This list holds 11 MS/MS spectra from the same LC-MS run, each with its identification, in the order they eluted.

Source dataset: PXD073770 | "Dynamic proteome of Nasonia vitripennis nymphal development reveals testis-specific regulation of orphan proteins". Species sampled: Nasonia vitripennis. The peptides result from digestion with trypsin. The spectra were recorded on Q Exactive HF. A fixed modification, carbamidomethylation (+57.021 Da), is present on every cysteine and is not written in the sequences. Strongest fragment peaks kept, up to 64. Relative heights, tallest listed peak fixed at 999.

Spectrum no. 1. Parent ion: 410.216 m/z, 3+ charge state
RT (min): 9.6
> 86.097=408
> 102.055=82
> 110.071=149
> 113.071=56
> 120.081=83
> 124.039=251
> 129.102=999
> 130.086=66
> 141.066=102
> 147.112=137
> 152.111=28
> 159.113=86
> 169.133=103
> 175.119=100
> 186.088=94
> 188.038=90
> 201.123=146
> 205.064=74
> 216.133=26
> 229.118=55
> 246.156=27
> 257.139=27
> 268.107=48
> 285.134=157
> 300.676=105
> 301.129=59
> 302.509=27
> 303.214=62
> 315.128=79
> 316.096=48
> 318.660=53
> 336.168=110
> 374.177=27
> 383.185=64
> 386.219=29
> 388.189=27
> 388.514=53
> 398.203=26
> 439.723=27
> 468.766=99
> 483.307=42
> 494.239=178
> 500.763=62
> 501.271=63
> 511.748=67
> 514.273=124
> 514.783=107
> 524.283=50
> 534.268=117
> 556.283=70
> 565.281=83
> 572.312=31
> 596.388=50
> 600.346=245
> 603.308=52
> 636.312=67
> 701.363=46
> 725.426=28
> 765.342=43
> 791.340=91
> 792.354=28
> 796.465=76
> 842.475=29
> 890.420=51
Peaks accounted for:
86.097 L/I immonium
102.055 E immonium
110.071 H immonium
129.102 y1-H2O
130.086 y1-NH3
147.112 y1
201.123 a2
229.118 b2
468.766 y9-CH4SO^2+
483.307 y4
500.763 y9^2+
556.283 y10-H2O^2+
565.281 y10^2+
596.388 y5
725.426 y6
796.465 y7
Putative IDs: {"VEGM(+15.99)AELAHKK": "99%"}
Order taken from the database: G3-M4, A8-K10

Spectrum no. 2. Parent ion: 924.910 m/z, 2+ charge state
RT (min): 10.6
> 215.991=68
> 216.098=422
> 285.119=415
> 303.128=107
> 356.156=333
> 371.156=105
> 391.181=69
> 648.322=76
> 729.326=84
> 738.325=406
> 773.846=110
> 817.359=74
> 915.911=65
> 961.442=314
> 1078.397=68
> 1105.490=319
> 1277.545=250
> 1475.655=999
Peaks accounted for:
216.098 b2
285.119 b3-H2O
303.128 b3
356.156 b4-H2O
371.156 internal PTGD
391.181 y3
648.322 y5
729.326 y14-H2O^2+
738.325 y14^2+
773.846 y15^2+
817.359 y16^2+
915.911 precursor-H2O^2+
961.442 y8
1105.490 y10
1277.545 y12
1475.655 y14
Putative IDs: {"SQSAPTGDGSPSEEKEDK": "90%"}
Order taken from the database: S1-Q2, P5-T6, G7-D8, G9-S10, P11-E13, E14-K15, E16-K18

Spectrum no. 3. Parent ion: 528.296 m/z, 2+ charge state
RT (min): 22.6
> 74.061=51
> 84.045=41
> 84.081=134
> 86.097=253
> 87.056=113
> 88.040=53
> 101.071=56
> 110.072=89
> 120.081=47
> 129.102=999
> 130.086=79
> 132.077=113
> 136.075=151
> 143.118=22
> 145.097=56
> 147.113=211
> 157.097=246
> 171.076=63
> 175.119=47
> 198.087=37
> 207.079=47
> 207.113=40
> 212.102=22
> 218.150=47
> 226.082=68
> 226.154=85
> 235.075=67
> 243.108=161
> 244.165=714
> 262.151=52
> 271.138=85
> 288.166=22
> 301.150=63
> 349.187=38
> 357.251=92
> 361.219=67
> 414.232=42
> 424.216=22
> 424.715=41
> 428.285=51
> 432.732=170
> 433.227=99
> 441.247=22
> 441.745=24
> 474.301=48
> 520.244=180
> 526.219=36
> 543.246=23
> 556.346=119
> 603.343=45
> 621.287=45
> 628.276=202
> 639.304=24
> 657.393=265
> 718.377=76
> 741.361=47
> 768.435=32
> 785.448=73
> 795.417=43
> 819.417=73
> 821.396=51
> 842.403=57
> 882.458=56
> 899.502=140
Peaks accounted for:
74.061 T immonium
84.045 Q-NH3 immonium
84.081 K-NH3 immonium
86.097 L/I immonium
87.056 N immonium
101.071 Q immonium
129.102 a2
130.086 y1-NH3
147.113 y1
157.097 b2
226.154 y2-H2O
243.108 internal NQ
244.165 y2
271.138 b3
301.150 internal TQA
357.251 y3
414.232 internal TQAL
428.285 y4
441.247 y8-H2O^2+
441.745 y8-NH3^2+
556.346 y5
657.393 y6
768.435 y7-NH3
785.448 y7
882.458 y8-NH3
899.502 y8
Putative IDs: {"GVNQTQALPK": "99%"}
Order taken from the database: G1-V2
Likely also present: M(+15.99)STDEIVSR (2+), giving y1 175.119, b2 235.075, y2 262.151, y3 361.219, y4 474.301, y5 603.343, y7 819.417

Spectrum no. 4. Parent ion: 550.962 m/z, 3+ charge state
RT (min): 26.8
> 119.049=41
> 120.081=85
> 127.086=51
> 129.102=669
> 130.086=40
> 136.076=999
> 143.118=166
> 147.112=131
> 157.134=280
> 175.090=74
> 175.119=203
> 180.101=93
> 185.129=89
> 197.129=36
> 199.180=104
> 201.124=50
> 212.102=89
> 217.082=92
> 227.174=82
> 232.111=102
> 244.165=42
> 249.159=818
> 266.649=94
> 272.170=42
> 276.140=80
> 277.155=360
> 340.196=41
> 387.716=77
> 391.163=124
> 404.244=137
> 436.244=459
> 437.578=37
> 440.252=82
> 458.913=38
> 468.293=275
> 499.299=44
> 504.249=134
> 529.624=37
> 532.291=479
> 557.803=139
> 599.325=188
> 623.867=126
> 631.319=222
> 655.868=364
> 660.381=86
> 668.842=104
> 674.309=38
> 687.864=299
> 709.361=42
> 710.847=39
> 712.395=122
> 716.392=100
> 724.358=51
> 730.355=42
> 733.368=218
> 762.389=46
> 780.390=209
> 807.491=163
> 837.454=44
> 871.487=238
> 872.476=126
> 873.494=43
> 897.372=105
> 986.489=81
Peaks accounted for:
136.076 Y immonium
175.119 y1
199.180 internal LI-CO
212.102 internal PN
227.174 internal LI
249.159 a2
266.649 y4^2+
276.140 internal M(+15.99)K
277.155 b2
340.196 internal PNK
387.716 y6^2+
391.163 internal M(+15.99)KD
404.244 y7-CH4SO^2+
436.244 y7^2+
458.913 y11^3+
468.293 y4-CH4SO
504.249 internal IM(+15.99)KD
532.291 y4
557.803 y9^2+
599.325 y10-CH4SO^2+
631.319 y10^2+
655.868 y11-CH4SO^2+
660.381 y5
687.864 y11^2+
716.392 b6-CH4SO
730.355 b12-NH3^2+
762.389 b6-H2O
780.390 b6
871.487 y7
Putative IDs: {"YLIM(+15.99)KDPNKPM(+15.99)IR": "99%"}
Order taken from the database: Y1-L2, K5-D6, P10-I12

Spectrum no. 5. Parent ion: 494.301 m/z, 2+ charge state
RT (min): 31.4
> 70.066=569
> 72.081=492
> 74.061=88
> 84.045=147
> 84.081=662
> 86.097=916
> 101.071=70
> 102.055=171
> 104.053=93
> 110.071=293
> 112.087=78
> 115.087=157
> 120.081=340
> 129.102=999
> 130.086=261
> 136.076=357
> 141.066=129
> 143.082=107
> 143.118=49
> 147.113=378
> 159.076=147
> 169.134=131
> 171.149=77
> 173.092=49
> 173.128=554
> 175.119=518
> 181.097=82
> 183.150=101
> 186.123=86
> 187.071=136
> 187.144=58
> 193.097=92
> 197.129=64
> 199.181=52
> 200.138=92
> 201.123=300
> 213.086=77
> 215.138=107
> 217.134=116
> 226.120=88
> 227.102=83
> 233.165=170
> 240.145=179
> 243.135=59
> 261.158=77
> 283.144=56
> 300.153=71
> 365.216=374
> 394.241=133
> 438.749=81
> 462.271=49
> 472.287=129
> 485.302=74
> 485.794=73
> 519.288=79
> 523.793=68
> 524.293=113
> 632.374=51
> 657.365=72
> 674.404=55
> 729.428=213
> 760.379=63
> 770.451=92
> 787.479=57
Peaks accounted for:
72.081 V immonium
74.061 a1
84.045 E-H2O immonium
86.097 L/I immonium
102.055 E immonium
112.087 R-NH3 immonium
173.128 a2
175.119 y1
201.123 b2
394.241 y6^2+
657.365 y5-NH3
770.451 y6-NH3
787.479 y6
Putative IDs: {"TVLTELRR": "90%"}
Order taken from the database: T1-V2, L3-R7

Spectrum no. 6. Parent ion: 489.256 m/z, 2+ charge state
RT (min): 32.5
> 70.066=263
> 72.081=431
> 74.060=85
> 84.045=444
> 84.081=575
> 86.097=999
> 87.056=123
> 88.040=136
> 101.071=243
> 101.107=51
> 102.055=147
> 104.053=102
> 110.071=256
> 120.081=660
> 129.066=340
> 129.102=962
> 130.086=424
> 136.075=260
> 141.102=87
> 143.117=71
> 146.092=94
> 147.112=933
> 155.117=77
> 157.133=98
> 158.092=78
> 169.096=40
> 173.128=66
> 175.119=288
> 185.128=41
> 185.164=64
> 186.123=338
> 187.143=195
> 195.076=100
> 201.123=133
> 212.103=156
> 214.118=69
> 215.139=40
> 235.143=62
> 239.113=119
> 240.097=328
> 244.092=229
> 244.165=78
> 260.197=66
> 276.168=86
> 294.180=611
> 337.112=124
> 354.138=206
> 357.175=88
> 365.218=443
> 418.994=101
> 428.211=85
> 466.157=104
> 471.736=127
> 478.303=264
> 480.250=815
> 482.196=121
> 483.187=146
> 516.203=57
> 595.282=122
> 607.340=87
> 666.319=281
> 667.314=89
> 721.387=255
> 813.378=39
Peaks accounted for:
84.045 E-H2O immonium
84.081 K-NH3 immonium
86.097 L/I immonium
87.056 N immonium
101.071 a1
101.107 K immonium
102.055 E immonium
120.081 F immonium
129.102 y1-H2O
130.086 y1-NH3
147.112 y1
157.133 internal LA-CO
185.128 internal LA
239.113 b2-H2O
240.097 b2-NH3
244.092 internal NE
276.168 y2-H2O
294.180 y2
354.138 b3-NH3
357.175 internal NEL
365.218 y3
428.211 internal NELA
478.303 y4
480.250 precursor-H2O^2+
482.196 b4-H2O
483.187 b4-NH3
595.282 b5-H2O
607.340 y5
666.319 b6-H2O
721.387 y6
Putative IDs: {"QQNELAFK": "99%"}
Order taken from the database: none

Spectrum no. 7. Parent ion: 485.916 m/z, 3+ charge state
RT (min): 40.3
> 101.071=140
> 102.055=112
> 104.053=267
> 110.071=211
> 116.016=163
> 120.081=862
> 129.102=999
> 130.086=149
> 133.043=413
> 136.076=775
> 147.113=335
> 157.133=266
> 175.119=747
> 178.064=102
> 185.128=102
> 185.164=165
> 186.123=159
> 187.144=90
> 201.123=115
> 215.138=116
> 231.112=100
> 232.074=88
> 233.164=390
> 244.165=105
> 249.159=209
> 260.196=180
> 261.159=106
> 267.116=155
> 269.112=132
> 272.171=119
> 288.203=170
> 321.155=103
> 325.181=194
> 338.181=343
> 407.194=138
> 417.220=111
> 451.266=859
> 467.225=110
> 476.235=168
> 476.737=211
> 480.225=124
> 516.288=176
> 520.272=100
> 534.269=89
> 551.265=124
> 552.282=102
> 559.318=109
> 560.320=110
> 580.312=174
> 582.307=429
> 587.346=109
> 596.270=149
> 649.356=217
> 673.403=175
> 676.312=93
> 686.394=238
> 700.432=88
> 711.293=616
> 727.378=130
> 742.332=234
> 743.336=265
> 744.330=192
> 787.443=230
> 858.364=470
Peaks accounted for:
102.055 E immonium
129.102 y1-H2O
130.086 y1-NH3
136.076 Y immonium
147.113 y1
260.196 y2
325.181 y5^2+
559.318 b5-H2O
649.356 y5
Putative IDs: {"TKAYLDDPEYIK": "90%"}
Order taken from the database: T1-D7, P8-Y10
Likely also present: GKYMACCMLYR (3+), giving y1 175.119, b2 186.123, y2 338.181, y3 451.266, b4 480.225, b5 551.265, y4 582.307, b6 711.293

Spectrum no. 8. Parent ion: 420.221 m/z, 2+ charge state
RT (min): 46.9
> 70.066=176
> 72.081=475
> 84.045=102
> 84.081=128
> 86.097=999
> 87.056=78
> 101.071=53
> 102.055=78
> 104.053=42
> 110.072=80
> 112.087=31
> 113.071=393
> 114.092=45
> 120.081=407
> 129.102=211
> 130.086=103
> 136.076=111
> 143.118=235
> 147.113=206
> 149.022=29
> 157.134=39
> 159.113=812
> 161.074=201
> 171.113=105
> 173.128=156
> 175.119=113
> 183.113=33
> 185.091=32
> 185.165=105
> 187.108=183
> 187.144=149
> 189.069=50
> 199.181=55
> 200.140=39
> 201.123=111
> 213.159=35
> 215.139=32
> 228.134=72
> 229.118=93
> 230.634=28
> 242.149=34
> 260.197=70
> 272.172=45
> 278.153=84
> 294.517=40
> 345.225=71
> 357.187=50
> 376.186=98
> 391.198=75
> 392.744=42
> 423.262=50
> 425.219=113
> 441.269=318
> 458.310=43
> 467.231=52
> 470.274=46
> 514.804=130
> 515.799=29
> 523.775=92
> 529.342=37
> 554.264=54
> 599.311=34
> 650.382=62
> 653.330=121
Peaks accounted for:
72.081 V immonium
84.045 E-H2O immonium
84.081 K-NH3 immonium
102.055 E immonium
104.053 M immonium
120.081 F immonium
129.102 y1-H2O
130.086 y1-NH3
147.113 y1
159.113 a2
187.108 b2
278.153 y2
376.186 internal VEF
425.219 y3
554.264 y4
653.330 y5
Putative IDs: {"SVVEFMK": "99%"}
Order taken from the database: S1-V2

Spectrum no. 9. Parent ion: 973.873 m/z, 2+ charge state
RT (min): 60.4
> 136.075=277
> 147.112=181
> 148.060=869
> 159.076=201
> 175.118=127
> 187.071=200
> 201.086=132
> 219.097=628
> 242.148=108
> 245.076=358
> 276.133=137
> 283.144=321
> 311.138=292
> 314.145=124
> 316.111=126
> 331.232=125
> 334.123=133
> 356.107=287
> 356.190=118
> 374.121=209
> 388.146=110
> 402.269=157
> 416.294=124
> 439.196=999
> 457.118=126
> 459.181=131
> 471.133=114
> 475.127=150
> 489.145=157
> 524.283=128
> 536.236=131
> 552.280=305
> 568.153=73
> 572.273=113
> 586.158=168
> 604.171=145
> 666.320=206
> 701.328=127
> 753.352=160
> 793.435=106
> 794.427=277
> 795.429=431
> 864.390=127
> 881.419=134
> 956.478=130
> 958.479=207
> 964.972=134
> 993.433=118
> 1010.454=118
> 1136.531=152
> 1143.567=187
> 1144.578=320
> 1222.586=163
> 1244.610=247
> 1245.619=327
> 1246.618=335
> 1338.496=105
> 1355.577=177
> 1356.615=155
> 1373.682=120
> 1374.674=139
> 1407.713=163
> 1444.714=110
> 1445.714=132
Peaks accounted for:
136.075 Y immonium
148.060 y1
201.086 y2-H2O
219.097 y2
283.144 a2
311.138 b2
316.111 y3-H2O
334.123 y3
356.107 internal DEE-H2O
356.190 internal QIN
374.121 internal DEE
439.196 b3
459.181 internal NSQE
475.127 internal EDDD
489.145 internal DDEE
524.283 a4
552.280 b4
666.320 b5
753.352 b6
864.390 b7-NH3
881.419 b7
993.433 b8-NH3
1010.454 b8
1338.496 b11-NH3
Putative IDs: {"YFQINSQEDDDEEDAE": "99%"}
Order taken from the database: Y1-F2, D9-E13

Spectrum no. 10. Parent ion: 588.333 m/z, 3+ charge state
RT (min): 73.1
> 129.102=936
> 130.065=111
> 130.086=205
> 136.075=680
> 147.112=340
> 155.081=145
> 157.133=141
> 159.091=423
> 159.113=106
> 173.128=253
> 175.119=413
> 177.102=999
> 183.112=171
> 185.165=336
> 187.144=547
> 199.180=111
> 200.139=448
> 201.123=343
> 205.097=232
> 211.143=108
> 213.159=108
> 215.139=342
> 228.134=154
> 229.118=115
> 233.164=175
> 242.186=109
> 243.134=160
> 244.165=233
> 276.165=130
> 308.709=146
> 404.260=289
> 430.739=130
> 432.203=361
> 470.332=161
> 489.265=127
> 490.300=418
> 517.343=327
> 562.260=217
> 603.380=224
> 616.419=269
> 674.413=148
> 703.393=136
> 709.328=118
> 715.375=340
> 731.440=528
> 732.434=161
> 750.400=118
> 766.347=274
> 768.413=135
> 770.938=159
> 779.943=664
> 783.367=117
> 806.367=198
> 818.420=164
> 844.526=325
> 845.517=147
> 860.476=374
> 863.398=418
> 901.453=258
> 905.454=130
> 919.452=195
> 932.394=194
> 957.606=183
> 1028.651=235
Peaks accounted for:
175.119 y1
177.102 a2
205.097 b2
308.709 y5^2+
404.260 y3
517.343 y4
616.419 y5
731.440 y6
770.938 y14-H2O^2+
779.943 y14^2+
806.367 b8
844.526 y7
901.453 b9-H2O
919.452 b9
957.606 y8
1028.651 y9
Putative IDs: {"GFGTDEKAIIDVLTKR": "90%"}
Order taken from the database: G1-F2, G3-K7, T14-K15
Likely also present: TITLEVEASDTIENVK (3+), giving y1 147.112, b2 215.139, y4 489.265, y6 703.393, y7 818.420, y8 905.454

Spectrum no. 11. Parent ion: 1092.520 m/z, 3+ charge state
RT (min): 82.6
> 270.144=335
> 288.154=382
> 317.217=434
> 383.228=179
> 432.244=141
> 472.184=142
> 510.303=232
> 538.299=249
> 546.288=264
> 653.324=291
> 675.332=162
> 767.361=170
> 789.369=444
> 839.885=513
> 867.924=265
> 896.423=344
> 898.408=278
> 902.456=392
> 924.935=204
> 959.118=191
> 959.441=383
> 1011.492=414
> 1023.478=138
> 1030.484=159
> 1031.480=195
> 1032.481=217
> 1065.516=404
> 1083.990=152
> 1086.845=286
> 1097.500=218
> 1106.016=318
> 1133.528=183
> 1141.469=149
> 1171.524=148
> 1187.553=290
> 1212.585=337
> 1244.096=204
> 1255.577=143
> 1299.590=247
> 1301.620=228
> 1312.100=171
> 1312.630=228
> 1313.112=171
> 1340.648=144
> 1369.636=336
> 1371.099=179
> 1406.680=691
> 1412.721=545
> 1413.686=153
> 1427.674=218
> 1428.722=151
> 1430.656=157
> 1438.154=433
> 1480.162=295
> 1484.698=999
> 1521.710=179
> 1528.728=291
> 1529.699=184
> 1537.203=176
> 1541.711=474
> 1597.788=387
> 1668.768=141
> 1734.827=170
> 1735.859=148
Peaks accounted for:
270.144 b3-H2O
288.154 b3
317.217 y3
383.228 b4-H2O
432.244 y4
510.303 a5
538.299 b5
546.288 y5
653.324 b6
675.332 y6
767.361 b7
789.369 y7
839.885 b14^2+
867.924 y15^2+
896.423 b15^2+
898.408 b8
902.456 y8
924.935 b16^2+
959.441 b17-H2O^2+
1011.492 b9
1023.478 b18-H2O^2+
1030.484 y26^3+
1032.481 b18^2+
1065.516 y9
1086.845 precursor-NH3^3+
1097.500 b19-NH3^2+
1106.016 b19^2+
1171.524 b10
1187.553 b20^2+
1212.585 y10
1244.096 b21^2+
1299.590 b11
1312.100 y22^2+
1340.648 y11
1369.636 y23^2+
1427.674 y12
1438.154 y24^2+
1480.162 b25^2+
1484.698 y13
1541.711 b13
1597.788 y14
1734.827 y15
Putative IDs: {"SVTLHDNMICQIEHLGSQFYLNENDIGK": "99%"}
Order taken from the database: S1-V2, I12-E13, I26-K28